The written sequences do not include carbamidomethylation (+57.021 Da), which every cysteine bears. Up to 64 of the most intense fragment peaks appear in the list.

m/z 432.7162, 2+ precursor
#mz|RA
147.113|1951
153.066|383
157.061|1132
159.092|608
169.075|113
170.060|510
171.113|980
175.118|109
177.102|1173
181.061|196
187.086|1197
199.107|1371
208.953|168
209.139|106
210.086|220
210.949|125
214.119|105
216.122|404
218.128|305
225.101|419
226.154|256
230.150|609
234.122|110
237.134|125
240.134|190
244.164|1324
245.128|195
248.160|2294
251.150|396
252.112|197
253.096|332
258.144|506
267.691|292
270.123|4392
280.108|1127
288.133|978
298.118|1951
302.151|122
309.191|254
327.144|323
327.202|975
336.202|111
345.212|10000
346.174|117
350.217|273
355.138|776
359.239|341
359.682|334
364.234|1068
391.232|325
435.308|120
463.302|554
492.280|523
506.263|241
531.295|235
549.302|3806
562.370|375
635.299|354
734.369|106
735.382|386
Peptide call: EWGFPTK
Reliability: 99%
Chemical formula: C42H57N9O11
Calculated monoisotopic mass: 863.4178 Da
Precursor error: +0.1 ppm
Intensity explained: 58%
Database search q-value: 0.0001
Species: Bdellovibrio bacteriovorus
Residues whose order the peaks leave open: none
Assigned peaks: 147.113 -> y1 | 248.160 -> y2 | 345.212 -> y3 | 492.280 -> y4 | 549.302 -> y5 | 735.382 -> y6 | 230.150 -> y2-H2O | 327.202 -> y3-H2O | 531.295 -> y5-H2O | 359.682 -> y6-NH3^2 | 298.118 -> b2-H2O | 355.138 -> b3-H2O | 288.133 -> a2 | 171.113 -> internal PT-CO | 199.107 -> internal PT | 245.128 -> internal FP | 302.151 -> internal GFP | 346.174 -> internal FPT | 159.092 -> W immonium
Another precursor seems to contribute: IIHVVVEDFPK (3+), giving 244.164 -> y2 | 364.234 -> b3 | 391.232 -> y3 | 463.302 -> b4 | 506.263 -> y4 | 562.370 -> b5 | 635.299 -> y5 | 734.369 -> y6

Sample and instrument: Sample conditions: organism: Bdellovibrio bacteriovorus; material: cells; extract: whole cell extract; method: Q Exactive, HCD, 120 min gradient. enzyme=trypsin. Fragmentation was done with HCD.